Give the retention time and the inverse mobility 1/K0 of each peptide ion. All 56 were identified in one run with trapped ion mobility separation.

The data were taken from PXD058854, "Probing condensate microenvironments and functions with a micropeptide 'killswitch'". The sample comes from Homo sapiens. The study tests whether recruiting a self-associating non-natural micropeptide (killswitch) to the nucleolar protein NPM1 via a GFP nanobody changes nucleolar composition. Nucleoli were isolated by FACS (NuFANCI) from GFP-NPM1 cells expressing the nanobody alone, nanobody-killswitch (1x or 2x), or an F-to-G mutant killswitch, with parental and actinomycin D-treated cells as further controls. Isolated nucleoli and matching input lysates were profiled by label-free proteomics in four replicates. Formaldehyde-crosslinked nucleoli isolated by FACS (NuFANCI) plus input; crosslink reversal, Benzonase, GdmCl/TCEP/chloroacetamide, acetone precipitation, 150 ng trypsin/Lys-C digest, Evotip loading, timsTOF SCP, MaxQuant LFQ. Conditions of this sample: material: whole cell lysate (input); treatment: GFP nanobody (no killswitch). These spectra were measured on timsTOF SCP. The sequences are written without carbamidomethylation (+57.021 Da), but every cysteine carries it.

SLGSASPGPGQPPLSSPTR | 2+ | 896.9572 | 26.6 min | 1.067
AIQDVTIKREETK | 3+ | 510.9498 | 16.0 min | 0.787
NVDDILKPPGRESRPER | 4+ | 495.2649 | 23.6 min | 0.786
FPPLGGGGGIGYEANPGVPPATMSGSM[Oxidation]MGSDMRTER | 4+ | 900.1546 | 42.8 min | 1.159
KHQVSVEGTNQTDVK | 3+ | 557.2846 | 11.8 min | 0.811
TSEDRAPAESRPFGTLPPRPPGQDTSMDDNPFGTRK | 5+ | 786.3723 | 33.7 min | 1.044
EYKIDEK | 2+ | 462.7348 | 12.4 min | 0.804
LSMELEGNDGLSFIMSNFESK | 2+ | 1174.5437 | 60.2 min | 1.283
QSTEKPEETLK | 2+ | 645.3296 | 12.2 min | 0.970
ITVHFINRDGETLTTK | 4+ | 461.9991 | 29.1 min | 0.803
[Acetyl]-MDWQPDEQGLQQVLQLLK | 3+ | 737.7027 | 64.3 min | 0.948
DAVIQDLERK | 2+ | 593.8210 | 25.8 min | 0.912
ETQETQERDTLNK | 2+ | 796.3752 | 11.5 min | 1.029
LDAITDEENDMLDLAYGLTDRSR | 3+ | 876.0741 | 56.7 min | 1.060
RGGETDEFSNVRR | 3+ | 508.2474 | 14.2 min | 0.837
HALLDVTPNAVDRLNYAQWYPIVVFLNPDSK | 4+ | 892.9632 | 62.0 min | 1.123
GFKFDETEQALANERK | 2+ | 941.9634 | 29.0 min | 1.146
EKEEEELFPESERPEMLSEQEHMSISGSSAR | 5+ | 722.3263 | 36.5 min | 0.950
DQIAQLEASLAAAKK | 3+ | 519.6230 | 39.8 min | 0.815
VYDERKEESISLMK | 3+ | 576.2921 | 23.0 min | 0.859
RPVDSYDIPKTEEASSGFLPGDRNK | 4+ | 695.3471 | 30.2 min | 0.967
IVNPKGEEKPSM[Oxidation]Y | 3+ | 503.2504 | 18.9 min | 0.789
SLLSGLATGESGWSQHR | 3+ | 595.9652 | 39.4 min | 0.891
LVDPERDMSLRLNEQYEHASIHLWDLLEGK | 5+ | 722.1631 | 54.5 min | 0.965
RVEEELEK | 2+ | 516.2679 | 12.3 min | 0.857
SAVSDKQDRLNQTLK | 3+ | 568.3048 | 15.8 min | 0.848
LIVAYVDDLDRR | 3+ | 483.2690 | 37.5 min | 0.773
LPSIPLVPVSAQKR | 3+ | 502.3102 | 40.9 min | 0.778
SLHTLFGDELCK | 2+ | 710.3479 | 36.1 min | 0.999
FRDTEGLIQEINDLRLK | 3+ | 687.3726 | 46.7 min | 0.949
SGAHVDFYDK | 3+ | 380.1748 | 18.7 min | 0.737
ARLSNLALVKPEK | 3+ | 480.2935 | 24.6 min | 0.793
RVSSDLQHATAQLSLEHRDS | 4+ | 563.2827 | 26.1 min | 0.881
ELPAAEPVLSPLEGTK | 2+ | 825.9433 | 42.1 min | 1.075
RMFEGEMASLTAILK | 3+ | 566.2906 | 49.7 min | 0.863
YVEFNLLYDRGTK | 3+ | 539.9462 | 39.6 min | 0.820
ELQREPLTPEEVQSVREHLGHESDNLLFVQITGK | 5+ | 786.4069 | 46.8 min | 0.981
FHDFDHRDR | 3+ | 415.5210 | 11.5 min | 0.714
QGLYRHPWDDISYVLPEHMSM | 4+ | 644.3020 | 50.1 min | 0.908
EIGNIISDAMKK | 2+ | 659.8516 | 34.9 min | 0.982
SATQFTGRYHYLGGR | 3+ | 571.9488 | 22.5 min | 0.833
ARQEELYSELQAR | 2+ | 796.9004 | 26.2 min | 1.055
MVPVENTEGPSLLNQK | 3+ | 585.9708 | 15.1 min | 0.899
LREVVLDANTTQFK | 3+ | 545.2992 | 31.2 min | 0.827
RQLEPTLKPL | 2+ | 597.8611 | 29.4 min | 0.921
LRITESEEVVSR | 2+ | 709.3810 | 23.4 min | 1.002
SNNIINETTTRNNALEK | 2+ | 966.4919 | 23.8 min | 1.170
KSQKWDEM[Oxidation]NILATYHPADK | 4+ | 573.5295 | 34.6 min | 0.852
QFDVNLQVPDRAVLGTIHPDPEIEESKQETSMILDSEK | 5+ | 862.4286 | 48.8 min | 1.097
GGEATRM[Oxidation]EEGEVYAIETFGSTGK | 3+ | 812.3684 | 41.2 min | 1.048
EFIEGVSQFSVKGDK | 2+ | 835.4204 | 34.5 min | 1.122
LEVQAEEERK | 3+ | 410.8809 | 13.4 min | 0.712
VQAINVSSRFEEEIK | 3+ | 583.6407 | 34.1 min | 0.887
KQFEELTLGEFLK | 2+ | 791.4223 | 46.6 min | 1.070
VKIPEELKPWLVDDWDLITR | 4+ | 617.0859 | 56.7 min | 0.876
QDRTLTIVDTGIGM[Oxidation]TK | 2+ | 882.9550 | 37.0 min | 1.103